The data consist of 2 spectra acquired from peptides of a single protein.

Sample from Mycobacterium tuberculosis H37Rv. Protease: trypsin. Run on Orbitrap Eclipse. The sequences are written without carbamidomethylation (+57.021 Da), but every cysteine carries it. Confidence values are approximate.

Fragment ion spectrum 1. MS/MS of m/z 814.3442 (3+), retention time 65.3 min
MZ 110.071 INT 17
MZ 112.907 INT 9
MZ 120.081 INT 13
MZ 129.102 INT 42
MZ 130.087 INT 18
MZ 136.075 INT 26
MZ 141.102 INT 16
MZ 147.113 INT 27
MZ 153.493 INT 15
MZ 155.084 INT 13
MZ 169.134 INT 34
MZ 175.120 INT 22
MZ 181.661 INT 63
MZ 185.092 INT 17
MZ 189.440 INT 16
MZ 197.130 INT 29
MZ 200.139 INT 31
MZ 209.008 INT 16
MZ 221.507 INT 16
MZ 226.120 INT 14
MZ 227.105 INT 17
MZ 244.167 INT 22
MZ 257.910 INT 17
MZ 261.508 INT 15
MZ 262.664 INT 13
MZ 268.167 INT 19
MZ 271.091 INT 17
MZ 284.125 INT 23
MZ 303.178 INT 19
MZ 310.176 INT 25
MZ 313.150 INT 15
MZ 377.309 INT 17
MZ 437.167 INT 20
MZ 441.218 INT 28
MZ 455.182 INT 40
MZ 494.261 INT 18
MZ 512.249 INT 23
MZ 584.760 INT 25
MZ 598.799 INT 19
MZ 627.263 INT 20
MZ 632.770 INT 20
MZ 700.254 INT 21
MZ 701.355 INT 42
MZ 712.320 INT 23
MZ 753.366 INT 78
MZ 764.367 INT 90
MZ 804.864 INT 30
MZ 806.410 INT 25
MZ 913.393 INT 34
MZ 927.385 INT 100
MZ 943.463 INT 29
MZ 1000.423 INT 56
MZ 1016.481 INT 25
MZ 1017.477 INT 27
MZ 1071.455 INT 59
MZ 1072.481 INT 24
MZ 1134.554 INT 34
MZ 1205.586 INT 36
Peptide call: ICEHCLNPSCVASCPSGAMYK (prob. 0.99)
What each peak is:
immonium H	110.071
y1-H2O	129.102
y1-NH3	130.087
immonium Y	136.075
y1	147.113
y2	310.176
internal-PSGA	313.150
y3	441.218
y4	512.249
b5	700.254
y7	753.366
y8	913.393
b7	927.385
y9	1000.423
y10	1071.455

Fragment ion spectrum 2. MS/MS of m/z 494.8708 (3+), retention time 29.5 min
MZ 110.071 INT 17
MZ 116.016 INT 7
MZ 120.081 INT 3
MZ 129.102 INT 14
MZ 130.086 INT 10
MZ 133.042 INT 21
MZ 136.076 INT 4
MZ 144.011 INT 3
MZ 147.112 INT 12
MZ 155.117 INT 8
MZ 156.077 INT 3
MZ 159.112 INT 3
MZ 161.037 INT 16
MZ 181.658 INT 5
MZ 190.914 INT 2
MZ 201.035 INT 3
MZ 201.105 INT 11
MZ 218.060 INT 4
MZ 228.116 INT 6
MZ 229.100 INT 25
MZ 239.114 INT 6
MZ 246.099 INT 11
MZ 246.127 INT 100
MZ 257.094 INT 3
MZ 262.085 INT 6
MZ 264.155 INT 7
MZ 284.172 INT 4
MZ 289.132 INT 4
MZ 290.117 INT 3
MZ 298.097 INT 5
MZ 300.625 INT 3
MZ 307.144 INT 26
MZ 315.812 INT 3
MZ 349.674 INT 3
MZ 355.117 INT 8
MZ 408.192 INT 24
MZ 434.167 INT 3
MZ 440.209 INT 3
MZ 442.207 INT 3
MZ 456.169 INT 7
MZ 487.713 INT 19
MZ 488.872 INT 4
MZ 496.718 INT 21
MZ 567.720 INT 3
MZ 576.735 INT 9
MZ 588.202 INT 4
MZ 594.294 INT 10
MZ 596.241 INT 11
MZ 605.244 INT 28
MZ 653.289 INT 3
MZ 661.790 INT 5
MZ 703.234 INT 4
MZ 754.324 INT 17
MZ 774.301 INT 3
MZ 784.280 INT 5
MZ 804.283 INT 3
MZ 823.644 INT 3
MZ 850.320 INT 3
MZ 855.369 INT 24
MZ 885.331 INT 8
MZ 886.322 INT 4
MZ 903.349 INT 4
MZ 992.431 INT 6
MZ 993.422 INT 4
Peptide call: CIGCHTCSVTCK (prob. 0.99)
What each peak is:
immonium H	110.071
y1-H2O	129.102
y1-NH3	130.086
a1	133.042
y1	147.112
internal-GC	218.060
internal-HT	239.114
a2	246.127
internal-TC	262.085
y2-H2O	289.132
y2-NH3	290.117
internal-CH	298.097
y2	307.144
internal-GCH	355.117
y3	408.192
internal-GCHT	456.169
y8-H2O++	487.713
precursor-H2O+++	488.872
y8++	496.718
y9++	576.735
y5	594.294
y10-H2O++	596.241
y10++	605.244
y11++	661.790
y6	754.324
y7	855.369
y8	992.431

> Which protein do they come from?
Probable respiratory nitrate reductase (Beta chain) NarH (narH, O06560).

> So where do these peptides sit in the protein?
CIGCHTCSVTCK (16-27), ICEHCLNPSCVASCPSGAMYK (184-204).

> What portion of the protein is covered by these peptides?
Sequence coverage: 33/558 residues, 6%.